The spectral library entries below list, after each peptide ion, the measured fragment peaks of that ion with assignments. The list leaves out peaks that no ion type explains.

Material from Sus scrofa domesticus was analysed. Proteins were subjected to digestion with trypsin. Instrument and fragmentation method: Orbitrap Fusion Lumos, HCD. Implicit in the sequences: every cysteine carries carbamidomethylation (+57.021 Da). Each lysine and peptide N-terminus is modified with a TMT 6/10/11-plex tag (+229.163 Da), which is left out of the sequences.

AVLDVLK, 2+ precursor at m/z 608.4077
230.170 100 "cleaved tag"
273.212 19 "a1"
301.207 41 "b1"
328.186 6 "internal VLD"
372.281 12 "a2"
376.276 61 "y1"
400.276 39 "b2"
489.360 24 "y2"
513.360 15 "b3"
588.428 34 "y3"
628.387 83 "b4"
699.461 4 "a5"
703.455 18 "y4"
727.455 24 "b5"
816.539 18 "y5"
840.539 11 "b6"
915.607 11 "y6"
Certainty: 99%